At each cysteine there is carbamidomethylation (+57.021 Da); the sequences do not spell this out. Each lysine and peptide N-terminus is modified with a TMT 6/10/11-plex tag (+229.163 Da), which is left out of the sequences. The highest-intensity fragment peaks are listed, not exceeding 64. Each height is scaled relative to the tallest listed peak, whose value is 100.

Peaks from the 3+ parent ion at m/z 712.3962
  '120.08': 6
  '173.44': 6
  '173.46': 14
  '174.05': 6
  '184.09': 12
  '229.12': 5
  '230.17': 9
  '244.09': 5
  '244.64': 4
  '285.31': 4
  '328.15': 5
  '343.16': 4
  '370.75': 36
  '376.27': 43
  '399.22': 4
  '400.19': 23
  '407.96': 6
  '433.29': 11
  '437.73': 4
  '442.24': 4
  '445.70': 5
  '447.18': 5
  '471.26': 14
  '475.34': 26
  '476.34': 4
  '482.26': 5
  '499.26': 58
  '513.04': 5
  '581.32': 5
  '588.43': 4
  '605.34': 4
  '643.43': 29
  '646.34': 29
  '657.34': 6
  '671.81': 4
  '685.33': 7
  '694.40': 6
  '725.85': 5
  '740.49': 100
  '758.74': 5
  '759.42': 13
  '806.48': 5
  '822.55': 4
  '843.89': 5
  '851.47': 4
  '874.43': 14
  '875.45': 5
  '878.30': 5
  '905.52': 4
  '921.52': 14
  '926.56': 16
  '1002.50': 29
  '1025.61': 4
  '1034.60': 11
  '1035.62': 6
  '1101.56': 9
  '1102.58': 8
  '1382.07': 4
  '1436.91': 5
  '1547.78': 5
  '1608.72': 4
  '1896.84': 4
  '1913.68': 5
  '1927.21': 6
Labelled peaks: 376.27 = y1+ +K, 475.34 = y2+ +V, 588.43 = y3+ +L, 806.48 = y4+ +W[Dioxidation], 921.52 = y5+ +D, 1034.60 = y6+ +I, 646.34 = b4+, 759.42 = b5+ +I, 874.43 = b6+ +D, 1002.50 = b7+ +Q, 1101.56 = b8+ +V, 1547.78 = b11+ +IDW[Dioxidation], 343.16 = internal-NID, 447.18 = internal-IDW[Dioxidation], 230.17 = intact tag
Best hit: NSTNIDQVIDW[Dioxidation]LVK
Confidence: high, 90%
Mods: dioxidation on W11
Formula: C89[13C]8H157N21[15N]2O30
Error: -0.4 ppm
Matched intensity: 30%
Bonds covered: 10 of 13
Neutral mass: 2134.167 Da
Residues the ladder does not order: N1-N4

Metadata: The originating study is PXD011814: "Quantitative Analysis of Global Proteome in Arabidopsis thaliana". The specimen is from Arabidopsis thaliana. Sample conditions: material: seedling. The peptides result from digestion with trypsin. Spectra were recorded on Q Exactive using HCD fragmentation.